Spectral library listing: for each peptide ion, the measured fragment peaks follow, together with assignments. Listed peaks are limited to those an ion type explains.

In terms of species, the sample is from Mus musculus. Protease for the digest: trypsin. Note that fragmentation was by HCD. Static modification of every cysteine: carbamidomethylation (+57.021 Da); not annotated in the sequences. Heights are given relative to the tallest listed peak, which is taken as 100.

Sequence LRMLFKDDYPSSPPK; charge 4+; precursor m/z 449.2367
104.053 [14] <immonium M>
120.081 [45] <immonium F>
129.103 [90] <y1-H2O>
130.087 [30] <y1-NH3>
136.076 [100] <immonium Y>
147.113 [43] <y1>
157.097 [22] <internal PS-CO>
167.082 [11] <internal PS-H2O>
171.113 [7] <y3 2+>
185.092 [10] <internal PS>
226.155 [16] <y2-H2O>
244.129 [9] <internal KD>
244.166 [62] <y2>
253.166 [32] <b2-NH3>
254.114 [6] <internal PSS-H2O>
270.193 [23] <b2>
272.125 [6] <internal PSS>
323.208 [9] <y3-H2O>
341.219 [75] <y3>
359.156 [6] <internal KDD>
373.237 [6] <a3>
401.234 [19] <b3>
428.250 [15] <y4>
443.753 [13] <b7-H2O 2+>
452.758 [15] <b7 2+>
486.322 [16] <a4>
510.271 [29] <b8 2+>
514.317 [27] <b4>
515.283 [11] <y5>
522.220 [8] <internal KDDY>
591.803 [12] <b9 2+>
612.338 [7] <y6>
633.390 [22] <a5>
661.386 [39] <b5>
789.487 [9] <b6>
904.508 [11] <b7>
Match confidence: almost certain

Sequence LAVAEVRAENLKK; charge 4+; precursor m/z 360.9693
101.108 [2] <immonium K>
102.055 [3] <immonium E>
129.102 [100] <y1-H2O>
130.086 [20] <y1-NH3>
147.113 [23] <y1>
157.134 [20] <a2>
185.128 [7] <b2>
257.197 [2] <y2-H2O>
275.208 [8] <y2>
456.256 [3] <internal AEVR>
479.295 [7] <y8 2+>
543.817 [4] <y9 2+>
579.333 [15] <y10 2+>
655.387 [3] <y12-H2O 2+>
Match confidence: almost certain

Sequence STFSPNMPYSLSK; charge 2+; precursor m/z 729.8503
104.053 [8] <immonium M>
120.081 [100] <immonium F>
129.102 [25] <y1-H2O>
130.086 [8] <y1-NH3>
136.076 [6] <immonium Y>
147.113 [14] <y1>
161.092 [14] <a2>
167.082 [3] <internal SP-H2O>
171.077 [8] <b2-H2O>
173.129 [3] <internal SL-CO>
185.092 [3] <internal SP>
189.087 [14] <b2>
201.123 [2] <internal SL>
207.113 [12] <internal FS-CO>
212.103 [26] <internal PN>
216.135 [3] <y2-H2O>
221.129 [3] <internal TF-CO>
231.113 [2] <internal TF-H2O>
233.128 [6] <internal PY-CO>
234.145 [13] <y2>
235.108 [11] <internal FS>
249.123 [2] <internal TF>
261.124 [2] <internal PY>
318.145 [19] <b3-H2O>
330.145 [8] <internal PYS-H2O>
336.156 [3] <b3>
343.143 [9] <internal PNM>
347.229 [5] <y3>
348.155 [8] <internal PYS>
434.261 [11] <y4>
518.760 [9] <y9 2+>
597.325 [2] <y5>
676.364 [2] <y6-H2O>
694.377 [47] <y6>
825.416 [14] <y7>
939.458 [8] <y8>
1036.514 [25] <y9>
1123.538 [6] <y10>
Match confidence: almost certain

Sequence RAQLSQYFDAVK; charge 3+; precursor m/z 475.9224
101.071 [23] <immonium Q>
120.081 [100] <immonium F>
129.102 [75] <y1-H2O>
130.086 [19] <y1-NH3>
136.076 [76] <immonium Y>
147.113 [31] <y1>
170.093 [5] <b3-NH3 2+>
178.606 [9] <b3 2+>
187.071 [5] <internal DA>
201.124 [5] <internal LS>
211.119 [5] <b2-NH3>
216.098 [6] <internal SQ>
228.145 [14] <b2>
246.181 [13] <y2>
263.103 [19] <internal FD>
269.658 [8] <b5-H2O 2+>
278.663 [6] <b5 2+>
283.144 [8] <internal YF-CO>
292.129 [9] <internal QY>
311.139 [5] <internal YF>
317.218 [18] <y3>
328.209 [18] <a3>
334.140 [23] <internal FDA>
339.178 [7] <b3-NH3>
356.204 [82] <b3>
426.166 [18] <internal YFD>
432.245 [16] <y4>
441.293 [44] <a4>
469.288 [39] <b4>
497.203 [8] <internal YFDA>
528.326 [10] <a5>
538.310 [29] <b5-H2O>
556.320 [16] <b5>
579.314 [21] <y5>
656.384 [14] <a6>
684.378 [20] <b6>
742.377 [18] <y6>
853.409 [9] <y7-NH3>
Match confidence: almost certain

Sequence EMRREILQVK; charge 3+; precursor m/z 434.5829
101.071 [26] <immonium Q>
102.055 [13] <a1>
129.102 [100] <y1-H2O>
130.086 [74] <y1-NH3>
147.113 [54] <y1>
246.181 [13] <y2>
287.150 [7] <b4 2+>
351.671 [32] <b5 2+>
357.213 [6] <y3-NH3>
391.569 [6] <y9 3+>
391.903 [7] <y9 3+ M+1>
408.213 [32] <b6 2+>
464.755 [50] <b7 2+>
487.324 [6] <y4>
519.779 [13] <b8-H2O 2+>
528.784 [78] <b8 2+>
685.309 [9] <b5-NH3>
798.391 [13] <b6-NH3>
911.476 [9] <b7-NH3>
Match confidence: almost certain

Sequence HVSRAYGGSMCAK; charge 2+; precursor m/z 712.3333
104.053 [28] <immonium M>
110.072 [100] <immonium H>
129.103 [74] <y1-H2O>
130.087 [47] <y1-NH3>
133.043 [50] <immonium C(cam)>
147.113 [59] <y1>
200.140 [12] <y2-H2O>
204.081 [18] <internal CA-CO>
209.140 [86] <a2>
218.150 [47] <y2>
232.076 [11] <internal CA>
237.135 [59] <b2>
361.155 [5] <y3-NH3>
378.181 [38] <y3>
414.710 [7] <b8 2+>
449.220 [12] <b9-H2O 2+>
458.225 [39] <b9 2+>
480.268 [8] <b4>
509.222 [8] <y4>
514.741 [4] <b10-H2O 2+>
523.746 [12] <b10 2+>
603.762 [13] <b11 2+>
686.375 [10] <a6>
697.342 [4] <b6-NH3>
703.328 [5] <p-H2O 2+>
703.822 [5] <p-NH3 2+>
710.298 [8] <y7>
714.368 [5] <b6>
771.392 [6] <b7>
828.413 [10] <b8>
887.450 [15] <a9>
897.433 [19] <b9-H2O>
898.423 [9] <b9-NH3>
915.445 [30] <b9>
1018.490 [57] <a10>
1046.486 [34] <b10>
1170.511 [6] <y11-NH3>
1178.520 [15] <a11>
1187.531 [21] <y11>
1206.513 [5] <b11>
1249.559 [26] <a12>
1277.557 [6] <b12>
1286.603 [9] <y12>
Match confidence: almost certain